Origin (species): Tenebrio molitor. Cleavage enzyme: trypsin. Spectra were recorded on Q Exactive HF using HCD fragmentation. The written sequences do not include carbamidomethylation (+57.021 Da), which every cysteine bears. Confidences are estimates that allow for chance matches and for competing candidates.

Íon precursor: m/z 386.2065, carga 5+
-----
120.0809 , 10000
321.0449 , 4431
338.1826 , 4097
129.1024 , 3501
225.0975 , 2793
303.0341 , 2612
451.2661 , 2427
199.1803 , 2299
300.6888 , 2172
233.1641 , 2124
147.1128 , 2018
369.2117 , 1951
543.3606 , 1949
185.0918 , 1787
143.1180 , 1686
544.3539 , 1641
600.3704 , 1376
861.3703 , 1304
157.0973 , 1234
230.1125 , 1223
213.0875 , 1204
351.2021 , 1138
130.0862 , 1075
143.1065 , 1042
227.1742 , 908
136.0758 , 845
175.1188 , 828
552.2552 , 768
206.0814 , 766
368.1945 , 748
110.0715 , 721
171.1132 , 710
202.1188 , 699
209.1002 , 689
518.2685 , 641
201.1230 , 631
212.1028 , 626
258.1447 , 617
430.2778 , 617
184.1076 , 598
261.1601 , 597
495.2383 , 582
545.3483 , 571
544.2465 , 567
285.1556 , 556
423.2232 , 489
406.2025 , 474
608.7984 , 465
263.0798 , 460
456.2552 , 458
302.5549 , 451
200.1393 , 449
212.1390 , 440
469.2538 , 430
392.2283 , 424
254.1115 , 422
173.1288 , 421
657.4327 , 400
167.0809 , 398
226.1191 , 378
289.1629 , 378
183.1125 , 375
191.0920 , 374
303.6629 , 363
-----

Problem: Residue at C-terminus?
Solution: Lysine, K.

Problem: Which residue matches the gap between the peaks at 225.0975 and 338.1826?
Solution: The residue mass of leucine or isoleucine (L/I) is 113.0841, which matches the gap of 113.0851.

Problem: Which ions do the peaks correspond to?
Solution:
y1+: 147.1128
y3+: 423.2232
y7+: 861.3703
y8++: 495.2383
y9++: 552.2552
y10++: 608.7984
y10+++: 406.2025
b2+: 225.0975
b3+: 338.1826
b4+: 451.2661
y1-H2O+: 129.1024
y1-NH3+: 130.0862
y2-H2O+: 258.1447
imm. H: 110.0715
imm. F: 120.0809

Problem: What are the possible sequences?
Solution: {"SHLLLFLNKGEDHFEK": 0.99}

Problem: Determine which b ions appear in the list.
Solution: b2, b3 and b4.

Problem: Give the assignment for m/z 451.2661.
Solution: m/z 451.2661 = b4+; the first 4 residues (SHLL), charge 1+.

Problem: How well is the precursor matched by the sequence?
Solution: The calculated value is m/z 386.2073, and the resulting error is -2.0 ppm.